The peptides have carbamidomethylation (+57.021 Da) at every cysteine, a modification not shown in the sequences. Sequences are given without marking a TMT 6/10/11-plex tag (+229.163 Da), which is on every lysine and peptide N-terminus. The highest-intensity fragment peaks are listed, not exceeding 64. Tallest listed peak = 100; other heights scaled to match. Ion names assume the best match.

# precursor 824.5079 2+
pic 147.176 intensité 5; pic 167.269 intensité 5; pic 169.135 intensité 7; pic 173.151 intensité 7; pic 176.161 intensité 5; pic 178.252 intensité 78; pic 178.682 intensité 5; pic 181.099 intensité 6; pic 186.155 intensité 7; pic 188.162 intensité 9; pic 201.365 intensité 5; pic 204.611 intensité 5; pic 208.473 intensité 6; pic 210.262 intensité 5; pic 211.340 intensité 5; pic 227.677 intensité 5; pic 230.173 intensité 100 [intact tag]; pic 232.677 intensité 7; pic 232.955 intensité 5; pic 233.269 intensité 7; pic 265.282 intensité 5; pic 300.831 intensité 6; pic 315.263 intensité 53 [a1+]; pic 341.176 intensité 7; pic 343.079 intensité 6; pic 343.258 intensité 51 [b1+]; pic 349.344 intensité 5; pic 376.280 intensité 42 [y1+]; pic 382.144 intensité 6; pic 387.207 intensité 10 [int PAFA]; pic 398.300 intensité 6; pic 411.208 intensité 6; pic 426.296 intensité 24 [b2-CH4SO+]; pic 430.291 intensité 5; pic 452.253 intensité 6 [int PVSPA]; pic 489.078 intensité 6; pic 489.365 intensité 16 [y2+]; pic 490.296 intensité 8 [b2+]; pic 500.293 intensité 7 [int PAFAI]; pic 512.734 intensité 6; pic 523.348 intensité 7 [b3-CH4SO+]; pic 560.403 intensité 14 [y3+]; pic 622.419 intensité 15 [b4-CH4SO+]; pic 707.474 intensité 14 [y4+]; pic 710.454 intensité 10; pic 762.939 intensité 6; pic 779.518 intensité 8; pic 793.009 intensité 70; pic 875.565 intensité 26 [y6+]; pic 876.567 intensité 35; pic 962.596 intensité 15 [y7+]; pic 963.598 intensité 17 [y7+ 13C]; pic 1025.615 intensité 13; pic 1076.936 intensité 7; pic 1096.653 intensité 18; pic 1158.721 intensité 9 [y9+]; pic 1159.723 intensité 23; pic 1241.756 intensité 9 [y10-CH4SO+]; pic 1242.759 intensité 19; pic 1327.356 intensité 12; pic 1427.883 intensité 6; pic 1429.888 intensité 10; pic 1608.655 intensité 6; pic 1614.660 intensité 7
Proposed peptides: {"IM(+15.99)PVSPAFAIK": "confident"}
Mods: oxidation on M2
Formula: C72[13C]8H132N14[15N]2O18S
Monoisotopic mass: 1646.9835 Da
Mass error: +10.7 ppm
Intensity explained: 47%
Measured neutral mass: 1647.001 Da
Order taken from the database: P3-V4, P6-A7

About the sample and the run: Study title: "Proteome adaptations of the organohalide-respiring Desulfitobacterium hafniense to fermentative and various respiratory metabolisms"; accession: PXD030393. organism=Desulfitobacterium hafniense DCB-2. Sample conditions: strain: DCB-2; material: cells; extract: OFF-Gel peptide fraction; fraction: 12. Peptides were generated by digestion with trypsin. These are HCD spectra acquired on Orbitrap Fusion Lumos.